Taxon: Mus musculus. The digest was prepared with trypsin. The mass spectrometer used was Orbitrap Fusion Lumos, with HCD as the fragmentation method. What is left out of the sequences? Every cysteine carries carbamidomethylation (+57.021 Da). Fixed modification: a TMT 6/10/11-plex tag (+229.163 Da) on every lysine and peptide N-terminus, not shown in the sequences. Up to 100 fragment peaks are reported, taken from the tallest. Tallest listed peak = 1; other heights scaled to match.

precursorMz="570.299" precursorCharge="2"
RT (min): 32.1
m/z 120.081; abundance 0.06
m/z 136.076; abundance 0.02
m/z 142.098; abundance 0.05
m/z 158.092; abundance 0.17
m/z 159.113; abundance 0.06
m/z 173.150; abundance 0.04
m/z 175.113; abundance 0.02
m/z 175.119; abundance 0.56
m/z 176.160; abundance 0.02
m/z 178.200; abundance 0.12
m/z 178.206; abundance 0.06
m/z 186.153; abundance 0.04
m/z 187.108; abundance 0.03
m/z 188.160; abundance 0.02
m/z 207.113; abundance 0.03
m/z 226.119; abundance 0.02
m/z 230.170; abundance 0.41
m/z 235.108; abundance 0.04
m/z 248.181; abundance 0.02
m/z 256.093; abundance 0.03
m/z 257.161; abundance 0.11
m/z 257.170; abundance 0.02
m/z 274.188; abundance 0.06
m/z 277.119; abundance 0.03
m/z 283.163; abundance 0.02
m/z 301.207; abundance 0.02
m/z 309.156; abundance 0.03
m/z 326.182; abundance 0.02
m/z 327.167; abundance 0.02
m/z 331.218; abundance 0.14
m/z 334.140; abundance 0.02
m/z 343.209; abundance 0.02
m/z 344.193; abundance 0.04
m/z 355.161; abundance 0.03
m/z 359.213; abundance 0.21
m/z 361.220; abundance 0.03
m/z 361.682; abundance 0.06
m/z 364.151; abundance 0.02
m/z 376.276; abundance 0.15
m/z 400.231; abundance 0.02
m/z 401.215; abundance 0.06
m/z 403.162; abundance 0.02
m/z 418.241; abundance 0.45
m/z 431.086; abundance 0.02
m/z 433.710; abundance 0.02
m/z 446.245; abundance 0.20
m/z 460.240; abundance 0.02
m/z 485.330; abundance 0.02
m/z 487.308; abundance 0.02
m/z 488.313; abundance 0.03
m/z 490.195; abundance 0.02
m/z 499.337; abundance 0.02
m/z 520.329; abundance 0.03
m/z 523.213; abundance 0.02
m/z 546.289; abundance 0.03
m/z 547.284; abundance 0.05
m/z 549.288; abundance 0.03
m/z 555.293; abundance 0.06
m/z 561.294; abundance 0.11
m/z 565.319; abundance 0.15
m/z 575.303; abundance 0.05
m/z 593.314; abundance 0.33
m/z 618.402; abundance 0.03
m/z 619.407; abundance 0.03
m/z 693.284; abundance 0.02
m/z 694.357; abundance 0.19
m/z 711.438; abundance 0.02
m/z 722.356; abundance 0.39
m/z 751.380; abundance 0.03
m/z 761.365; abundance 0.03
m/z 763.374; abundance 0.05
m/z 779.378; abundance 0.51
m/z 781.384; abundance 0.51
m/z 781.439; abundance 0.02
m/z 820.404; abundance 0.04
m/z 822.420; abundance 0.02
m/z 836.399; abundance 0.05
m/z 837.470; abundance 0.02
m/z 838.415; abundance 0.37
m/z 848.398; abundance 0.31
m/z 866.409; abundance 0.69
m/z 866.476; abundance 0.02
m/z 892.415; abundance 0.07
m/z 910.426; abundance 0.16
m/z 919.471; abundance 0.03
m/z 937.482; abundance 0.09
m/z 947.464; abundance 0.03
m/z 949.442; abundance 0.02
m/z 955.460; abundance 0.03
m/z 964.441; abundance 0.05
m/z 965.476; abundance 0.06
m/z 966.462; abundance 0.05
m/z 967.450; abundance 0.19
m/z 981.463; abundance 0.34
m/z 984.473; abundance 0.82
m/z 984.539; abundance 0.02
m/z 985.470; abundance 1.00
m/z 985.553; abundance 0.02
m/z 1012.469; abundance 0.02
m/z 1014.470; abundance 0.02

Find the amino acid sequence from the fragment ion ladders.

For precursor m/z 570.299 and charge 2+: neutral mass 1138.583 Da.

y ions, from the C-terminus, starting at water plus a proton (19.018):
y1 175.119: +156.101 = R
y2 274.188: +99.069 = V
y3 361.220: +87.032 = S
y4 418.241: +57.021 = G
y5 547.284: +129.043 = E
y6 694.357: +147.073 = F
y7 781.384: +87.027 = S
Delta (MH+ - last y): 358.21 = E with the terminal +229.16

b ladder (N-terminus first), start = proton (1.007):
b1 359.213: +358.206 = E with the terminal +229.16
b2 446.245: +87.032 = S
b3 593.314: +147.069 = F
b4 722.356: +129.042 = E
b5 779.378: +57.022 = G
b6 866.409: +87.031 = S
b7 965.476: +99.067 = V
Last b ion to MH+ minus water: 156.10 = R

It matches ESFEGSVR, which is 1138.582 Da by calculation.

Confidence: 99%
What each peak is:
y1: 175.119
y2: 274.188
y3: 361.220
y4: 418.241
y5: 547.284
y6: 694.357
y7: 781.384
b1: 359.213
b2: 446.245
b3: 593.314
b4: 722.356
b5: 779.378
b6: 866.409
b7: 965.476
y1-NH3: 158.092
y2-NH3: 257.161
y3-H2O: 343.209
y3-NH3: 344.193
y4-H2O: 400.231
y4-NH3: 401.215
y7-H2O: 763.374
b3-H2O: 575.303
b5-H2O: 761.365
b6-H2O: 848.398
b7-H2O: 947.464
a1: 331.218
a3: 565.319
a5: 751.380
a6: 838.415
a7: 937.482
parent-H2O^2: 561.294
int(SV-CO): 159.113
int(SV): 187.108
int(SF-CO): 207.113
int(SF): 235.108
int(FE): 277.119
int(FEG): 334.140
int(SFE): 364.151
Imm-F: 120.081
whole tag: 230.170